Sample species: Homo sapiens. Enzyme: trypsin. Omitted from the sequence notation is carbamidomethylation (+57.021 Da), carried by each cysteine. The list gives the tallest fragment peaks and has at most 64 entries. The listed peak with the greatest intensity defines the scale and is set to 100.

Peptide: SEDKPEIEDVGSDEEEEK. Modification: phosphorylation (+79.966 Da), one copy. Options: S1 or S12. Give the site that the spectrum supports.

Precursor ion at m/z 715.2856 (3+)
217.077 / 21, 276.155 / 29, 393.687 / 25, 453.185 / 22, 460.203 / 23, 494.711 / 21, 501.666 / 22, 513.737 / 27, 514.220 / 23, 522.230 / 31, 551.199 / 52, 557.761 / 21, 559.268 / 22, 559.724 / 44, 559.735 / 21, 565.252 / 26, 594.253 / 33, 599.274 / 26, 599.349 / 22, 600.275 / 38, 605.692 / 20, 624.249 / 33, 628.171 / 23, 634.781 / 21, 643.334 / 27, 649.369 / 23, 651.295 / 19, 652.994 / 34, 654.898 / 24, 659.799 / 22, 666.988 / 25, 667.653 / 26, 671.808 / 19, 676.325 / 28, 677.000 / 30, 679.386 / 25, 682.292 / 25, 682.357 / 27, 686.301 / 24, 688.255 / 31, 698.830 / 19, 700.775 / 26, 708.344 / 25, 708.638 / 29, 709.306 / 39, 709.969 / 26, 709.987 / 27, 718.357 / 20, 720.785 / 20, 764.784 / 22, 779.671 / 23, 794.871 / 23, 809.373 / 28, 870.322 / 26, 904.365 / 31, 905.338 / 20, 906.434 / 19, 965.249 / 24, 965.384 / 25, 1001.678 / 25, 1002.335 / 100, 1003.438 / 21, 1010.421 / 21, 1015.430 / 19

The site is S12, and the peptide is written SEDKPEIEDVGS[Phospho]DEEEEK. A fit to y9^2 at 551.199, b11^2 at 600.275 and y8 at 1002.335 is obtained with S12 and not with S1.

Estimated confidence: near certain, 99%
Assigned peaks: y2 276.155, b4 460.203, y8^2 501.666, b9^2 522.230, y9^2 551.199, y10-98^2 559.724, b11^2 600.275, y11-98^2 624.249, b12-98^2 634.781, b6 686.301, y12-18^2 720.785, b15^2 870.322, y8-98 904.365, y8 1002.335, y9-98 1003.438